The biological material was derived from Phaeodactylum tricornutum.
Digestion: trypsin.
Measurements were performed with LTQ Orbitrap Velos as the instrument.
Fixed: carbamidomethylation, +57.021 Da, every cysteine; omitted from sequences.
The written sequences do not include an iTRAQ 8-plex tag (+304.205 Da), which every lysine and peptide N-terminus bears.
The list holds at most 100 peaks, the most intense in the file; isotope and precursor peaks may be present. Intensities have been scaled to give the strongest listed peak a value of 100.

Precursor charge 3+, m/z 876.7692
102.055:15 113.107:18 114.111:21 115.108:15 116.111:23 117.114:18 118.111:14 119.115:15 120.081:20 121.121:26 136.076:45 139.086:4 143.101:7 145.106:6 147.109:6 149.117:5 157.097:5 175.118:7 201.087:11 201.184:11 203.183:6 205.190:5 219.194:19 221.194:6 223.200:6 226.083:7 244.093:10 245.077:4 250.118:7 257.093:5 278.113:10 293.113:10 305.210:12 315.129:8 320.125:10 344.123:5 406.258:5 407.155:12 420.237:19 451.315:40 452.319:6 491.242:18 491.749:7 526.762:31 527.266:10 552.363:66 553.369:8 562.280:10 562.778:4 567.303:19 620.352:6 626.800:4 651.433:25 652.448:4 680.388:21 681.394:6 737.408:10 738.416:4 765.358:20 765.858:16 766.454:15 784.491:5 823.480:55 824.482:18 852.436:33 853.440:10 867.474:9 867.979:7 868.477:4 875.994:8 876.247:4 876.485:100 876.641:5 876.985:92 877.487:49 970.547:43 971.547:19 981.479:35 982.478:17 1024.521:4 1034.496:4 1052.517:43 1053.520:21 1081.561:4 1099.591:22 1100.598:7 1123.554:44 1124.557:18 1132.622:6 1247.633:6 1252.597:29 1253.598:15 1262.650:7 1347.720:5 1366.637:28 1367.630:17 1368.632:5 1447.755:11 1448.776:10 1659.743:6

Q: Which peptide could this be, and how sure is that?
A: DFLGDEAAENYEFGDVTK
Confidence in the match: 0.99

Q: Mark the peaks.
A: 102.055 immonium E, 113.107 reporter, 114.111 reporter, 115.108 reporter, 116.111 reporter, 117.114 reporter, 118.111 reporter, 119.115 reporter, 121.121 reporter, 136.076 immonium Y, 201.087 int. EA, 226.083 int. EN-H2O, 244.093 int. EN, 245.077 int. DE, 250.118 int. NY-CO, 278.113 int. NY, 293.113 int. YE, 305.210 intact tag, 315.129 int. AEN, 320.125 int. FGD, 407.155 int. ENY, 420.237 b1, 451.315 y1, 452.319 y1 isotope, 552.363 y2, 553.369 y2 isotope, 567.303 b2, 651.433 y3, 680.388 b3, 681.394 b3 isotope, 737.408 b4, 738.416 b4 isotope, 766.454 y4, 823.480 y5, 824.482 y5 isotope, 852.436 b5, 853.440 b5 isotope, 970.547 y6, 971.547 y6 isotope, 981.479 b6, 982.478 b6 isotope, 1024.521 a7, 1034.496 b7-H2O, 1052.517 b7, 1053.520 b7 isotope, 1099.591 y7, 1100.598 y7 isotope, 1123.554 b8, 1124.557 b8 isotope, 1252.597 b9, 1253.598 b9 isotope, 1262.650 y8, 1366.637 b10, 1367.630 b10 isotope, 1368.632 b10 2nd isotope

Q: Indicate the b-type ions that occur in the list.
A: b1, b2, b3, b4, b5, b6, b7, b8, b9 and b10.

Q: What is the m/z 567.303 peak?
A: The ion b2 gives the peak at m/z 567.303; it corresponds to the first 2 residues (DF), charge 1+.